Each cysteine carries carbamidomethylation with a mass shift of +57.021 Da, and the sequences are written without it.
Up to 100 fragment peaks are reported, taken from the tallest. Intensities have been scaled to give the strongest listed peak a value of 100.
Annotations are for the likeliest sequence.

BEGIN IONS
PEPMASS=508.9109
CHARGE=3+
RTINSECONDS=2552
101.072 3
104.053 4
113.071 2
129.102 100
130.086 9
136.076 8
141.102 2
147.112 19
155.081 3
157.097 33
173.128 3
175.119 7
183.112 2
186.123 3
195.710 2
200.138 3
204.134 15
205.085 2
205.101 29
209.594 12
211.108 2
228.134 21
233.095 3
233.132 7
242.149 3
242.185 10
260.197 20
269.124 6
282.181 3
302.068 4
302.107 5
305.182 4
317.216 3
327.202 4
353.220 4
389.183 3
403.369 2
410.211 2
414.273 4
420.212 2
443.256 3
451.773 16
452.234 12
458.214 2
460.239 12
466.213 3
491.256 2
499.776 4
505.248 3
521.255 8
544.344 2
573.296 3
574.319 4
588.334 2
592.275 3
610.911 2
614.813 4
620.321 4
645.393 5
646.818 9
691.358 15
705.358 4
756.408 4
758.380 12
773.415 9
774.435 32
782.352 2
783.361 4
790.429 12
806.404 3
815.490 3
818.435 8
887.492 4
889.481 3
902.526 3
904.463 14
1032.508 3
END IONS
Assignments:
ion	m/z
y1+ +K	147.11
y4+ +PSE	460.24
y5+ +K	588.33
y7+ +GQ	773.42
y8+ +M	904.46
y9+ +Q	1032.51
y10++ +L	573.30
y11++ +M[Oxidation]	646.82
b2+ +TM	233.10
y1-H2O+	129.10
y1-NH3+	130.09
a2+	205.10
imm(Q)	101.07
imm(M)	104.05
Peptide call: TMM[Oxidation]LQMGQKPSEK, 0.99
Mods: oxidation on M3 | Calculated monoisotopic mass: 1523.7146 Da | Precursor error: -2.4 ppm | Share of listed intensity explained: 36% | Bonds covered: 8 of 12 | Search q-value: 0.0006 | Neutral mass: 1523.711 Da | Order not shown by the fragments: T1-M2, G7-Q8, P10-E12
Looks chimeric with: INVAVTDTKG/2 at m/z 509.28, with y2+ 204.13, b2+ 228.13, y3+ 305.18, b3+ 327.20, y5+ 521.26, y6+ 620.32, y7+ 691.36, y8+ 790.43

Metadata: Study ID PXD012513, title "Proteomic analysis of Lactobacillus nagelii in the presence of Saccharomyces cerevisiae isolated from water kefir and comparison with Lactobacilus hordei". Sample conditions: organism: Liquorilactobacillus hordei; strain: TMW 1.1822; material: whole culture cells; treatment: none (single culture); time: 10 hour; medium: water kefir medium. For digestion, trypsin was used. Acquisition details: instrument Q Exactive HF, fragmentation HCD.